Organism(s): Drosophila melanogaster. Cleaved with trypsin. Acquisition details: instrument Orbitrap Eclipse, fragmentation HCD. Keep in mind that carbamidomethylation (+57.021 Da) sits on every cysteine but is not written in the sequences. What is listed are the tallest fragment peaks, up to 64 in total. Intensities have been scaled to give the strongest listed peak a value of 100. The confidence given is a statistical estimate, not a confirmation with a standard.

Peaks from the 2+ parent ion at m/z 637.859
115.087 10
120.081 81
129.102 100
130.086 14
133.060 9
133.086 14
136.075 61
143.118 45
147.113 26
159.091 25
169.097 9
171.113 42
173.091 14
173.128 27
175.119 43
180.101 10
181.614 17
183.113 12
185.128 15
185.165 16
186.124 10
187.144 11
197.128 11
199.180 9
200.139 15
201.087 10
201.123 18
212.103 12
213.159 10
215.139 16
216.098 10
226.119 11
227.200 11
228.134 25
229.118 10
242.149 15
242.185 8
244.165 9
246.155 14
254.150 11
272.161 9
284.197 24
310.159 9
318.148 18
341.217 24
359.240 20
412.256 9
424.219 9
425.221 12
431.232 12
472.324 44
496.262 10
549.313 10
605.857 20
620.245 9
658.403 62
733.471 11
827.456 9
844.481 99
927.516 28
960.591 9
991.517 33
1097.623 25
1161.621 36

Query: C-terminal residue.
Arginine, symbol R.

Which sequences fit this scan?
IGLM[+15.9949]WWLLAR
ID confidence: very high

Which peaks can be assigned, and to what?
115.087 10 unassigned
120.081 81 unassigned
129.102 100 unassigned
130.086 14 unassigned
133.060 9 unassigned
133.086 14 unassigned
136.075 61 unassigned
143.118 45 a2
147.113 26 unassigned
159.091 25 immonium W
169.097 9 unassigned
171.113 42 b2
173.091 14 unassigned
173.128 27 unassigned
175.119 43 y1
180.101 10 unassigned
181.614 17 unassigned
183.113 12 unassigned
185.128 15 unassigned
185.165 16 unassigned
186.124 10 unassigned
187.144 11 unassigned
197.128 11 unassigned
199.180 9 unassigned
200.139 15 unassigned
201.087 10 unassigned
201.123 18 unassigned
212.103 12 unassigned
213.159 10 unassigned
215.139 16 unassigned
216.098 10 unassigned
226.119 11 unassigned
227.200 11 unassigned
228.134 25 unassigned
229.118 10 unassigned
242.149 15 unassigned
242.185 8 unassigned
244.165 9 unassigned
246.155 14 y2
254.150 11 unassigned
272.161 9 unassigned
284.197 24 b3
310.159 9 unassigned
318.148 18 GLM[+15.9949] internal
341.217 24 unassigned
359.240 20 y3
412.256 9 unassigned
424.219 9 unassigned
425.221 12 unassigned
431.232 12 b4
472.324 44 y4
496.262 10 y7++
549.313 10 unassigned
605.857 20 precursor-CH4SO++
620.245 9 unassigned
658.403 62 y5
733.471 11 unassigned
827.456 9 y6-NH3
844.481 99 y6
927.516 28 y7-CH4SO
960.591 9 unassigned
991.517 33 y7
1097.623 25 y9-CH4SO
1161.621 36 y9

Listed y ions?
y1, y2, y3, y4, y5, y6, y7 and y9.

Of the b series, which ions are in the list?
b2, b3 and b4.

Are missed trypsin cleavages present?
There are none.

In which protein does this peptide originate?
Small ribosomal subunit protein uS2 (sta, P38979), residues 171 to 180; it is shared, with other genes numbering 1.